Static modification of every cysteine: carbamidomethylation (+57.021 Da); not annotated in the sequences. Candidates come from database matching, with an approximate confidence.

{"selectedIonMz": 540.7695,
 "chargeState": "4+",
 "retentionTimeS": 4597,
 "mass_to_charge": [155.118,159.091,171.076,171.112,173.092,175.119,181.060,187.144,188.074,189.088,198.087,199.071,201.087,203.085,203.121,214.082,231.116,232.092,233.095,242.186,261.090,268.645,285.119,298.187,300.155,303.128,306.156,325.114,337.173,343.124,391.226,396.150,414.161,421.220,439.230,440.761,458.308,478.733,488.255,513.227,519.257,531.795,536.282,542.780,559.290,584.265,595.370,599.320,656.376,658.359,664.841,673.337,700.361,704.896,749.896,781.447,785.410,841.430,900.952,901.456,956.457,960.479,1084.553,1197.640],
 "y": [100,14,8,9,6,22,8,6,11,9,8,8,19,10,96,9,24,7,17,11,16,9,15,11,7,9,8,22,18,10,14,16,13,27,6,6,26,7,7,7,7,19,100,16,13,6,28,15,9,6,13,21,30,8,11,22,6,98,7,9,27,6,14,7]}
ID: VMESGSAVAMLKDPAHPYTR [very high]
Modifications: none; Chemical formula: C93H150N26O29S2; Error: -0.7 ppm; Matched intensity: 60%; Bond coverage: 14 of 19; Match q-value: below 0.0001; Order not fixed by the main ion series: V1-M2, S4-S6, P14-A15, Y18-T19
Assigned peaks:
mz,ion
175.119,y1
439.230,y3
536.282,y4
268.645,y4^2
673.337,y5
337.173,y5^2
841.430,y7
421.220,y7^2
956.457,y8
478.733,y8^2
1084.553,y9
542.780,y9^2
1197.640,y10
599.320,y10^2
664.841,y11^2
700.361,y12^2
749.896,y13^2
785.410,y14^2
900.952,y17^2
231.116,b2
519.257,y4-NH3
203.121,a2
171.112,internal AV
203.085,internal AM
214.082,internal SGS-H2O
232.092,internal SGS
233.095,internal ME-CO
242.186,internal LK
261.090,internal ME
303.128,internal SGSA
306.156,internal PAH
488.255,internal MLKD
901.456,y17^2 M+1
Probably mixed in: EAVWHGLIR, 2+, precursor 540.80. Ions: b2 201.087, b3 300.155, y4 458.308, y5 595.370, y6 781.447

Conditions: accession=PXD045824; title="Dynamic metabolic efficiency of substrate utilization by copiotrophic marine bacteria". Species in the dataset: Alteromonas macleodii and Ruegeria pomeroyi DSS-3. Recorded for this sample: strain: DSS-3; material: cells; medium: acetate. Protease: trypsin. MS/MS acquired on Orbitrap Fusion.